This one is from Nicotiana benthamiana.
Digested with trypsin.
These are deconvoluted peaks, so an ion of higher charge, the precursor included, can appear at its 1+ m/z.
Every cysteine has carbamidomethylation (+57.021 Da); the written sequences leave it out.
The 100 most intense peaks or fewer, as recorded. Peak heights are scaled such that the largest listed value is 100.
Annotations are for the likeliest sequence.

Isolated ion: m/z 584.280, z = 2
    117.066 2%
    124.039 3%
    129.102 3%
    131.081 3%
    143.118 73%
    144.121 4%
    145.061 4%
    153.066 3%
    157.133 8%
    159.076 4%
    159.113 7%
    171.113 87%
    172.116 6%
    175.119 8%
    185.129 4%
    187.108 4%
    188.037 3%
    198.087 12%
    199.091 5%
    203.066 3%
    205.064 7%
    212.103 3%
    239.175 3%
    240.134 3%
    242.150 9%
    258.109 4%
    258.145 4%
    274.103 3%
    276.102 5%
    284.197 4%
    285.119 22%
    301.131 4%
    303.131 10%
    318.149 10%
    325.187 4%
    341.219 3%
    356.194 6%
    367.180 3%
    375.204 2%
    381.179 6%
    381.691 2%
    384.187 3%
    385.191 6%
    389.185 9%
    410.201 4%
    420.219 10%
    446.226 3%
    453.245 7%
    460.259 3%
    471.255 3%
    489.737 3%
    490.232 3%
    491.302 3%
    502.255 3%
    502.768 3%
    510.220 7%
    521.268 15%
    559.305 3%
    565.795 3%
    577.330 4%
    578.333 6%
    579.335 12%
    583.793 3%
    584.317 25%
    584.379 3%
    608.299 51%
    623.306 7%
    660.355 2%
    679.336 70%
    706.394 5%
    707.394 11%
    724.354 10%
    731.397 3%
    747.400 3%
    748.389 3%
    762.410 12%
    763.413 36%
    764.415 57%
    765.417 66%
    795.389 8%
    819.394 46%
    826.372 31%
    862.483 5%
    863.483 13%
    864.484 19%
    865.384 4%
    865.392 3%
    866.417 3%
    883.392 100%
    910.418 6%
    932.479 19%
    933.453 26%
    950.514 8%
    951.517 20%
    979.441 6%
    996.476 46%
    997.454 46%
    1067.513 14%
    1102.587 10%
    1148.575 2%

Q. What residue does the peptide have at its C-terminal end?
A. Lysine (K).

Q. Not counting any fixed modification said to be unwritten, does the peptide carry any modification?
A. Yes, record oxidation on M10.

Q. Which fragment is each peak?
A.
  129.102 y1-H2O
  143.118 a2
  144.121 a2 iso1
  171.113 b2
  172.116 b2 iso1
  240.134 b3-H2O
  258.145 b3
  274.103 int SDA
  381.179 y3
  446.226 y4-CH4SO
  510.220 y4
  559.305 y5-CH4SO
  623.306 y5
  660.355 y6-CH4SO
  724.354 y6
  731.397 y7-CH4SO
  795.389 y7
  910.418 y8
  933.453 y9-CH4SO
  979.441 y9-H2O
  997.454 y9

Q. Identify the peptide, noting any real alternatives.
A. AVSDATIESM[+15.9949]K
Estimated confidence: secure, 99%